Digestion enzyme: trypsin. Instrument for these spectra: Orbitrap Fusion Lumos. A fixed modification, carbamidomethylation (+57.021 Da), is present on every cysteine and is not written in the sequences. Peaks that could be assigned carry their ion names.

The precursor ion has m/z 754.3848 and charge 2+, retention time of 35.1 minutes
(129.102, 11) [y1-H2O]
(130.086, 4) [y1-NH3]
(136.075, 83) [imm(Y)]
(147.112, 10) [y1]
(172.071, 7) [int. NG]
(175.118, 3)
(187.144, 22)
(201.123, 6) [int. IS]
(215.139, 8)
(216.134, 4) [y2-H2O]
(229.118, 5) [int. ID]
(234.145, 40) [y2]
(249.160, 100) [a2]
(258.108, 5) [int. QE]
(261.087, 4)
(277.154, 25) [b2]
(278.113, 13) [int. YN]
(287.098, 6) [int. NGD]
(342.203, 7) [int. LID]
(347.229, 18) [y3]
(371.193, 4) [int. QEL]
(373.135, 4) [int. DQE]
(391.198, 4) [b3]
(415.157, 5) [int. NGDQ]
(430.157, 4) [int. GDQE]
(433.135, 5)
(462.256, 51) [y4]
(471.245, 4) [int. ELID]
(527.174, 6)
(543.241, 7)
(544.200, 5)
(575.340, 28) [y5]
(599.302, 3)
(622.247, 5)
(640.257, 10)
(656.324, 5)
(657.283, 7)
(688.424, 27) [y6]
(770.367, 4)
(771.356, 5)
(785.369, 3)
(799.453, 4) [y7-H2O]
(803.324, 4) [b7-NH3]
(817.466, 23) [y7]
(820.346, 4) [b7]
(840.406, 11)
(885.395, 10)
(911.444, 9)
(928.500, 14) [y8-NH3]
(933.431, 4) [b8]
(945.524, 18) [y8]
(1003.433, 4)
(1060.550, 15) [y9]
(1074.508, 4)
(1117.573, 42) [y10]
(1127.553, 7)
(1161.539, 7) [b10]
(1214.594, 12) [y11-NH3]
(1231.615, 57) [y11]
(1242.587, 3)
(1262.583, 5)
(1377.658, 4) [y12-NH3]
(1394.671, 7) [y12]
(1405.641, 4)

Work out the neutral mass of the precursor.
The expression (m/z − 1.00728) × 2 evaluates to 1506.755 Da.

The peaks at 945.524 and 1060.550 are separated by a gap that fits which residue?
The peaks are 115.026 apart, matching aspartate (D) with residue mass 115.027.

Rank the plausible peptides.
LYNGDQELIDISK
Conf.: 99%